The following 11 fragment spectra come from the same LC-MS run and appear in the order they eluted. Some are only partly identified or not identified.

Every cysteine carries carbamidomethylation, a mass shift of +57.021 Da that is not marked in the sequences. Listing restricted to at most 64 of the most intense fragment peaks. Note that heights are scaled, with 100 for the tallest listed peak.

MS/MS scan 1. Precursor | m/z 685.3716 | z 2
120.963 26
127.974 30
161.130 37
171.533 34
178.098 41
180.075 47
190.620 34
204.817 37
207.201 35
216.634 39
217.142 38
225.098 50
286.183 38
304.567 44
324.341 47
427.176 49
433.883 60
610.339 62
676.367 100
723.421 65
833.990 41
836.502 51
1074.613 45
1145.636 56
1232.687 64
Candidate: HSATHLLHQGLR, probability 99%
Modified residues: none
Precursor mass error: -6.4 ppm
Order not shown by the fragments: T4-H5, H8-R12
Peaks accounted for:
b2: 225.098
y5: 610.339
prec-H2O++: 676.367
y6: 723.421
y7: 836.502
y9: 1074.613
y10: 1145.636
y11: 1232.687

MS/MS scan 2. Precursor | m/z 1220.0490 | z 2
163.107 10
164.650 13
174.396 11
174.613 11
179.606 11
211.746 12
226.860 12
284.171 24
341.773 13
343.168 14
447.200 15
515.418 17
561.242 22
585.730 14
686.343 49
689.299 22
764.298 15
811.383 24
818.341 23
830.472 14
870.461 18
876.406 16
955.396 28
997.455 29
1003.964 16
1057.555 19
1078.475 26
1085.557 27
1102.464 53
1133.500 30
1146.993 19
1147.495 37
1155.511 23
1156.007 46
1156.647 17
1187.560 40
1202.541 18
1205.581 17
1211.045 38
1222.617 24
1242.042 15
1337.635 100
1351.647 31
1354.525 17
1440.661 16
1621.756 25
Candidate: GRELTEALSQHDFHEQNM(+31.99)HK, probability 85%; something unlisted, probability 15%
Modified residues: dioxidation on M18
Precursor mass error: -8.1 ppm
Order not shown by the fragments: G1-E3, L4-E6, A7-L8, S9-Q10
Peaks accounted for:
y2: 284.171
b3: 343.168
y3: 447.200
y4: 561.242
b6: 686.343
y5: 689.299
b14++: 811.383
y6: 818.341
b8: 870.461
y7: 955.396
a10: 1057.555
b18++: 1078.475
b10: 1085.557
y8: 1102.464
b19++: 1146.993
b19++ isotope: 1147.495
b11-NH3: 1205.581
prec-H2O++: 1211.045
b11: 1222.617
b12: 1337.635
b14: 1621.756

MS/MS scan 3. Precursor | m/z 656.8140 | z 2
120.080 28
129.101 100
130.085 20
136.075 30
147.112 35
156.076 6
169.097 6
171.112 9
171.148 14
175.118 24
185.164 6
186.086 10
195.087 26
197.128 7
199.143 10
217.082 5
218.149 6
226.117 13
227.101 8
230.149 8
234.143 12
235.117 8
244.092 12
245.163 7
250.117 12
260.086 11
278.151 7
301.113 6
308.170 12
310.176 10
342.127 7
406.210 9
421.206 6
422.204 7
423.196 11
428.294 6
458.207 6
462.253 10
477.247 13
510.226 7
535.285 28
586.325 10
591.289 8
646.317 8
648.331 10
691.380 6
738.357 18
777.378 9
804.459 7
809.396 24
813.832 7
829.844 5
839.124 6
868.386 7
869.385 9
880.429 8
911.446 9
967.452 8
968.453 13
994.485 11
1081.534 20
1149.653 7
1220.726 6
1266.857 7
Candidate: IGM(+15.99)NAAFNAGAMK as its M+1 isotope, probability 90%
Modified residues: oxidation on M3
Order not shown by the fragments: I1-G2, M3-N4, G10-A11
Peaks accounted for:
imm F: 120.080
y1-H2O: 129.101
y1-NH3: 130.085
y1: 147.112
b2: 171.112
y2: 278.151
y4: 406.210
y5: 477.247
y6: 591.289
y7: 738.357
y8: 809.396
y9: 880.429

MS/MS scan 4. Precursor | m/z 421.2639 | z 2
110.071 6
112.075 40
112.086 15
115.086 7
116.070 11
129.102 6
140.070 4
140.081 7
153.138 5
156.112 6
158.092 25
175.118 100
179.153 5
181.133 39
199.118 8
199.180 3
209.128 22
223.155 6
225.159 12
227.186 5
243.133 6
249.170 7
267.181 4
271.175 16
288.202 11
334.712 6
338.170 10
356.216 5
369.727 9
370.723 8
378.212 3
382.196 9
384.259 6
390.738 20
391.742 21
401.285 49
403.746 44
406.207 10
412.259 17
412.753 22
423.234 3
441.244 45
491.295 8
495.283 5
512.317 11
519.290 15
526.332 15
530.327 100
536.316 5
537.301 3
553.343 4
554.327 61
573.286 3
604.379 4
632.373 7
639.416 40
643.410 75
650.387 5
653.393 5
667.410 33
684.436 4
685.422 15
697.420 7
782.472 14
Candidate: (+26.02)-AQSKILR, probability 85%; something unlisted, probability 15%
Modified residues: an acetaldehyde adduct on the N-terminus
Precursor mass error: -5.8 ppm
Order not shown by the fragments: A1-K4
Peaks accounted for:
imm R-NH3: 112.086
y1-NH3: 158.092
y1: 175.118
y2-NH3: 271.175
y2: 288.202
y3-NH3: 384.259
y3: 401.285
prec-H2O++: 412.259
prec-NH3++: 412.753
b4-H2O: 423.234
b4: 441.244
a5: 526.332
b5-H2O: 536.316
b5-NH3: 537.301
b5: 554.327
a6: 639.416
b6-NH3: 650.387
b6: 667.410

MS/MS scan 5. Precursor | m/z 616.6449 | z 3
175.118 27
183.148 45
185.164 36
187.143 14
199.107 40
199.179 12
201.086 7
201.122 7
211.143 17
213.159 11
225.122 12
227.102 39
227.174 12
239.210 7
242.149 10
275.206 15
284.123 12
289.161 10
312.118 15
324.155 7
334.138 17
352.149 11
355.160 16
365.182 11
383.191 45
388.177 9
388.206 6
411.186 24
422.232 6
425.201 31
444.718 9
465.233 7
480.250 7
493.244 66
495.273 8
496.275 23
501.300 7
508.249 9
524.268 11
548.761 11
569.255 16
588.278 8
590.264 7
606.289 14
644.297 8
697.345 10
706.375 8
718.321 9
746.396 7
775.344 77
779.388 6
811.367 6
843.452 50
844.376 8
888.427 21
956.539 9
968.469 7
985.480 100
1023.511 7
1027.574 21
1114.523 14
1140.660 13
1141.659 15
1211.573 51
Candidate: LVD(-18.01)DVIPEPLGGAHYDR, probability 45%; LVDD(-18.01)VIPEPLGGAHYDR, probability 45%
The peaks do not settle the modification site.
Peaks accounted for, taking the likeliest candidate:
y1: 175.118
internal-IP-CO: 183.148
a2: 185.164
internal-PE-CO: 199.107
internal-IP: 211.143
b2: 213.159
internal-PE: 227.102
internal-VD(-18.01)D: 312.118
internal-PEP: 324.155
y7++: 388.177
internal-VD(-18.01)DV: 411.186
b4: 425.201
y8++: 444.718
y9++: 493.244
a5: 496.275
b5: 524.268
y10-H2O++: 548.761
y4: 590.264
y11++: 606.289
y6: 718.321
y7: 775.344
y8: 888.427
y9: 985.480
y10: 1114.523
y11: 1211.573

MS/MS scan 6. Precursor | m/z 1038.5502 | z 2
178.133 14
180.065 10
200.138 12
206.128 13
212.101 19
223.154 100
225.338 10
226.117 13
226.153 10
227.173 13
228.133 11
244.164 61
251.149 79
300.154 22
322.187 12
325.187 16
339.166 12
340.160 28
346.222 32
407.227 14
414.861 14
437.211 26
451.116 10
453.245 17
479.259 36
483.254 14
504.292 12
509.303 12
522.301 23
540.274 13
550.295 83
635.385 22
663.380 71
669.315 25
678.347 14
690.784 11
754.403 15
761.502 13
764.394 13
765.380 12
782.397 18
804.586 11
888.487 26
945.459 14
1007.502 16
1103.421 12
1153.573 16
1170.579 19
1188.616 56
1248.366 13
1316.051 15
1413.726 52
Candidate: HILDALPQPGGQLSELYPK, probability 90%
Modified residues: none
Precursor mass error: -9.3 ppm
Order not shown by the fragments: H1-I2, L3-D4, P7-Q8, P9-L16, P18-K19
Peaks accounted for:
internal-PGG: 212.101
a2: 223.154
internal-PQ: 226.117
y2-H2O: 226.153
internal-IL: 227.173
y2: 244.164
b2: 251.149
internal-LDA: 300.154
internal-QPGG: 340.160
b3-H2O: 346.222
y3: 407.227
internal-PQPGG: 437.211
internal-PGGQL: 453.245
b4: 479.259
a5: 522.301
internal-PGGQLS: 540.274
b5: 550.295
a6: 635.385
b6: 663.380
b8: 888.487
y11: 1188.616
y13: 1413.726

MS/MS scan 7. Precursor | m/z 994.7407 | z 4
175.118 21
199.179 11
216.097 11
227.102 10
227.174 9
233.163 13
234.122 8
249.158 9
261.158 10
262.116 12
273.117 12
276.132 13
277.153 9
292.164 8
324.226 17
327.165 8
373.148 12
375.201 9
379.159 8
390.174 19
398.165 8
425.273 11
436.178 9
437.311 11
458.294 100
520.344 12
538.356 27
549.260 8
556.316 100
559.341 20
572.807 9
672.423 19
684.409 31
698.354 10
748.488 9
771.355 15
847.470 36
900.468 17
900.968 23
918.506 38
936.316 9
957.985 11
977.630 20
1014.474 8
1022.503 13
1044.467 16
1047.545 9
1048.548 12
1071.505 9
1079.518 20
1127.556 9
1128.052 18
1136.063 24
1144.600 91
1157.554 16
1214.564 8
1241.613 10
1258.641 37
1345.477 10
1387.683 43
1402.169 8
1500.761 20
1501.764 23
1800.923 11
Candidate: IGSSYFQNFIGSQYILNEN(+0.98)GNKIENPEAYKPNAVR, probability 85%; IGSSYFQNFIGSQYILNENGN(+0.98)KIENPEAYKPNAVR, probability 10%
The peaks do not settle the modification site.
Modified residues: deamidation on N19
Precursor mass error: -2.6 ppm
Order not shown by the fragments: I1-F9, S12-I15, G20-K22, P31-V34
Peaks accounted for, taking the likeliest candidate:
y1: 175.118
internal-IL-CO: 199.179
internal-SQ: 216.097
internal-PE: 227.102
internal-IL: 227.174
internal-FI-CO: 233.163
internal-NF-CO: 234.122
internal-YI-CO: 249.158
internal-FI: 261.158
internal-NF: 262.116
internal-GSQ: 273.117
internal-FQ: 276.132
internal-YI: 277.153
internal-YK: 292.164
b4-H2O: 327.165
internal-NFI: 375.201
internal-SQY: 379.159
internal-FQN: 390.174
internal-SYF: 398.165
internal-GSQY: 436.178
y5: 556.316
y10++: 572.807
y6: 684.409
y7: 847.470
y16++: 900.468
y16++ isotope: 900.968
y8: 918.506
y17++: 957.985
y18++: 1022.503
b9: 1044.467
y9: 1047.545
y19++: 1079.518
y20-NH3++: 1127.556
y20-NH3++ isotope: 1128.052
y20++: 1136.063
y10: 1144.600
b10: 1157.554
b11: 1214.564
y11-NH3: 1241.613
y11: 1258.641
y12: 1387.683
y13: 1500.761
y13 isotope: 1501.764

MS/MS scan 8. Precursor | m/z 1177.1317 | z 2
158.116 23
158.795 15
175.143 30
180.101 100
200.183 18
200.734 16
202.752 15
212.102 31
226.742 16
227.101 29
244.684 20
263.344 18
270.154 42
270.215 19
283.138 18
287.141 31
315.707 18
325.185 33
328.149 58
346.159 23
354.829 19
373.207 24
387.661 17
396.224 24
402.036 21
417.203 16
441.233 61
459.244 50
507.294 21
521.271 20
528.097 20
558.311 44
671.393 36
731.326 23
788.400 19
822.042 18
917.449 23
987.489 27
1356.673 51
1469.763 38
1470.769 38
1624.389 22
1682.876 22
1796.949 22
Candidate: (+42.01)-TTTIVLNVIQQLAGKNEESPR, probability 40%; something unlisted, probability 60%
Peaks accounted for:
b2-H2O: 227.101
b3-H2O: 328.149
b3: 346.159
b4-H2O: 441.233
b4: 459.244
b5: 558.311
b6: 671.393
y6: 731.326
y9: 987.489
y12: 1356.673
y13: 1469.763
y13 isotope: 1470.769
y15: 1682.876

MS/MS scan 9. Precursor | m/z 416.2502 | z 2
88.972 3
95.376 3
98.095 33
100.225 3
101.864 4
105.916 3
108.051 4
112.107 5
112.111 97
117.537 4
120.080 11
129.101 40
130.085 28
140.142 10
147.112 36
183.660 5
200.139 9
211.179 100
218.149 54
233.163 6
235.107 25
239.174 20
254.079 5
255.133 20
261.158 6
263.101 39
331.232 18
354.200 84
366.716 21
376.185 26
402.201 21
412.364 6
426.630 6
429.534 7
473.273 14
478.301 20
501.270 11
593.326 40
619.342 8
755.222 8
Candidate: (+26.02)-VLDFLAK, probability 90%
Modified residues: an acetaldehyde adduct on the N-terminus
Precursor mass error: -5.2 ppm
Order not shown by the fragments: V1-L2
Peaks accounted for:
a1: 98.095
imm F: 120.080
y1-H2O: 129.101
y1-NH3: 130.085
y1: 147.112
y2-H2O: 200.139
a2: 211.179
y2: 218.149
internal-FL-CO: 233.163
internal-DF-CO: 235.107
b2: 239.174
internal-FL: 261.158
internal-DF: 263.101
y3: 331.232
b3: 354.200
internal-LDF: 376.185
a4: 473.273
y4: 478.301
b4: 501.270
y5: 593.326

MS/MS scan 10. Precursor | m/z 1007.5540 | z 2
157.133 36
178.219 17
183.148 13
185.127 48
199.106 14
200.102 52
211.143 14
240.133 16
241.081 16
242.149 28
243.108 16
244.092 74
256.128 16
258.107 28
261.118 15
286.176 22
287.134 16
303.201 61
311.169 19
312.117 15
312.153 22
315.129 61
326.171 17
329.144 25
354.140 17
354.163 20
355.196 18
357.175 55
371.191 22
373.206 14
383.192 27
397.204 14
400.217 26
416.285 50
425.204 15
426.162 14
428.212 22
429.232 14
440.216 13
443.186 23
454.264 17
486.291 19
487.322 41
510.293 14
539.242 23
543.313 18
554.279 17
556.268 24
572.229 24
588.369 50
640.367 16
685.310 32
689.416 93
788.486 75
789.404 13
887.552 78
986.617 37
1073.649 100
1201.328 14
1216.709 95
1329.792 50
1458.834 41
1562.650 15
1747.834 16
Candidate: LAGDAQELE(+14.02)SVVVTTALGVK, probability 90%
Modified residues: methylation on E9
Precursor mass error: -2.9 ppm
Order not shown by the fragments: L1-A2, G18-K20
Peaks accounted for:
a2: 157.133
b2: 185.127
internal-AQ: 200.102
b3: 242.149
internal-AGD: 244.092
internal-QE: 258.107
y3-NH3: 286.176
y3: 303.201
internal-DAQ: 315.129
internal-AQE: 329.144
b4: 357.175
internal-QEL: 371.191
internal-VTTA: 373.206
a5: 400.217
y4: 416.285
b5: 428.212
internal-E(+14.02)SVV: 429.232
y5: 487.322
b6-NH3: 539.242
b6: 556.268
y6: 588.369
b7: 685.310
y7: 689.416
y8: 788.486
y9: 887.552
y10: 986.617
y11: 1073.649
y12: 1216.709
y13: 1329.792
y14: 1458.834

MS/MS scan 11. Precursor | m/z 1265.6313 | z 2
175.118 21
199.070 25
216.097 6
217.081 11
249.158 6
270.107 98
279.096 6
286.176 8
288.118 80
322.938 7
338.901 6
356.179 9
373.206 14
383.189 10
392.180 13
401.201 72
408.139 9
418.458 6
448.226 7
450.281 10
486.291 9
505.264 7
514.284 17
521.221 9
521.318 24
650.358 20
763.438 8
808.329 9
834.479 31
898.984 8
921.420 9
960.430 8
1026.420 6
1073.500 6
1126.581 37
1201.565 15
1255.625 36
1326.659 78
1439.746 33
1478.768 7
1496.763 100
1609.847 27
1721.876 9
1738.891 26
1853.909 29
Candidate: N(+0.98)TAILYDELGLAEYEAIEAFKR, probability 98%
Modified residues: deamidation on N1
Precursor mass error: -6.3 ppm
Order not shown by the fragments: N1-T2, Y14-E15, F20-K21
Peaks accounted for:
y1: 175.118
b2-H2O: 199.070
b2: 217.081
b3-H2O: 270.107
internal-YD: 279.096
internal-TAI: 286.176
b3: 288.118
a4: 373.206
b4-H2O: 383.189
internal-LYD: 392.180
b4: 401.201
internal-YDE: 408.139
y3: 450.281
a5: 486.291
internal-ILYD: 505.264
b5: 514.284
internal-LYDE: 521.221
y4: 521.318
y5: 650.358
y6: 763.438
y7: 834.479
b8: 921.420
b10-H2O: 1073.500
y9: 1126.581
y10: 1255.625
y11: 1326.659
y12: 1439.746
y13-H2O: 1478.768
y13: 1496.763
y14: 1609.847
y15-NH3: 1721.876
y15: 1738.891
y16: 1853.909

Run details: Sample organism: Flavobacterium johnsoniae UW101. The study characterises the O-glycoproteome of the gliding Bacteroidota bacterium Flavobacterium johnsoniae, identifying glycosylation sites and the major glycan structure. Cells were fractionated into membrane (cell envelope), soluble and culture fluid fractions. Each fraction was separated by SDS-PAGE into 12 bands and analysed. Recorded for this sample: strain: UW101; material: soluble fraction; extract: SDS-PAGE gel bands, trypsin digest. The digestion used trypsin. The peptides were measured on Orbitrap Fusion Lumos.